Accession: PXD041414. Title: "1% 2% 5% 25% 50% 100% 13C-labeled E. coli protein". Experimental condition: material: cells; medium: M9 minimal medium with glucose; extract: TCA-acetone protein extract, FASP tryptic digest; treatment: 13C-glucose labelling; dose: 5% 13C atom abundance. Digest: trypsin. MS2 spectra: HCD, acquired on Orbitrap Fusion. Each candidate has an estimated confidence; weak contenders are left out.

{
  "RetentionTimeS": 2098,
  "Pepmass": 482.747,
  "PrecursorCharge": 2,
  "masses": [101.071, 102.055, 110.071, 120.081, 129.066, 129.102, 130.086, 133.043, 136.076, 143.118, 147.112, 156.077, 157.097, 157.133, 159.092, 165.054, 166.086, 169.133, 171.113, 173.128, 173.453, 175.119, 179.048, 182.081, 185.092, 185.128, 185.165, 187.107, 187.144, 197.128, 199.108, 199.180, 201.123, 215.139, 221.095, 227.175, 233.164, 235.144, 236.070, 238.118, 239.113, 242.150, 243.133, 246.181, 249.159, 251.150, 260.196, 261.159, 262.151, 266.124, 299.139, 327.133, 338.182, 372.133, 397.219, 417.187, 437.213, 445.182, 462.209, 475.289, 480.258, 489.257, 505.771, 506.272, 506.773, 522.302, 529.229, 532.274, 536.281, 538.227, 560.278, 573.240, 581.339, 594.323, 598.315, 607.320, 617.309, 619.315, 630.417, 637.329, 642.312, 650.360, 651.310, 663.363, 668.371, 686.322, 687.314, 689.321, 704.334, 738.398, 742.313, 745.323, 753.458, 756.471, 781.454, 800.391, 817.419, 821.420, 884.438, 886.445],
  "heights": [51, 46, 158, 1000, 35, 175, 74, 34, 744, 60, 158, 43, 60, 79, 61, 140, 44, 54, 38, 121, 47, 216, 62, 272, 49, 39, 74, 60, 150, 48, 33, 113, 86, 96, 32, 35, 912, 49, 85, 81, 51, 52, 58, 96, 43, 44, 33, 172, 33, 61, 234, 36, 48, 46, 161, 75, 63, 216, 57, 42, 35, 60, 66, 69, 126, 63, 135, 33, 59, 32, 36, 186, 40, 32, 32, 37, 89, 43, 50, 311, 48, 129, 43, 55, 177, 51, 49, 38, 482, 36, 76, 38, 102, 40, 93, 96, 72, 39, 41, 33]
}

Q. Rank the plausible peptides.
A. FLSGYHQL - confident

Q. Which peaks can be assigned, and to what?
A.
120.081,Imm-F
233.164,a2
136.076,Imm-Y
704.334,y6
445.182,int. SGYH
261.159,b2
397.219,y3
110.071,Imm-H
800.391,y7-NH3
617.309,y5
817.419,y7
243.133,y2-NH3
242.150,y2-H2O
101.071,Imm-Q
686.322,y6-H2O
560.278,y4